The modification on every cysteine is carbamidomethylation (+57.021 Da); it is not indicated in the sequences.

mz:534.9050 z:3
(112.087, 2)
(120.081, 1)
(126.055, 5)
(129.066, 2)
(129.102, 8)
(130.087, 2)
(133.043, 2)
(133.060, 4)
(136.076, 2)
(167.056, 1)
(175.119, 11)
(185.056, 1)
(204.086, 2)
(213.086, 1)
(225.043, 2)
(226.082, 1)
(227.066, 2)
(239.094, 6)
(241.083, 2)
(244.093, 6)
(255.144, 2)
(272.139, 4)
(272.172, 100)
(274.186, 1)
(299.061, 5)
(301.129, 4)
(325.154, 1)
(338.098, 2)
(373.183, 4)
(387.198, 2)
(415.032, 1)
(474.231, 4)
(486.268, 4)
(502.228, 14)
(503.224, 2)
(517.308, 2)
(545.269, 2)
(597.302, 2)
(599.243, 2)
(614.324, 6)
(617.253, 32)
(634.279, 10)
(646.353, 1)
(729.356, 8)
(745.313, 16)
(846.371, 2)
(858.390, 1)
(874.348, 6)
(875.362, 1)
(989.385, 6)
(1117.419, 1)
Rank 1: RDTEDQEDQVDPR 99%
Mods: none | Theoretical neutral mass: 1601.6918 Da | Mass error: +0.9 ppm | Share of listed intensity explained: 75% | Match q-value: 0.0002 | Protein match: Vitamin K-dependent protein C (PROC, P04070) | Organism: Homo sapiens | Neutral mass: 1601.693 Da | Order not fixed by the main ion series: R1-D2
Interpreted peaks:
175.119 → y1
272.172 → y2
387.198 → y3
486.268 → y4
614.324 → y5
729.356 → y6
858.390 → y7
272.139 → b2
373.183 → b3
502.228 → b4
617.253 → b5
745.313 → b6
874.348 → b7
989.385 → b8
1117.419 → b9
255.144 → y2-NH3
597.302 → y5-NH3
599.243 → b5-H2O
474.231 → a4
213.086 → int DP
244.093 → int DQ
112.087 → R-NH3 immonium

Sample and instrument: Sample: Homo sapiens. Human aortic valve leaflets from heart transplant donors (controls) and from patients with calcific aortic valve disease, the latter split into noncalcified and calcified regions, were profiled by extracellular matrix proteomics to study hyalectan remodelling. This dataset holds the guanidine hydrochloride (core matrisome) extracts. Experimental condition: material: aortic valve leaflet; extract: 4 M guanidine hydrochloride extract (core matrisome), deglycosylated. Proteolysis was carried out with trypsin. The instrument was Q Exactive HF, and the fragmentation method was HCD.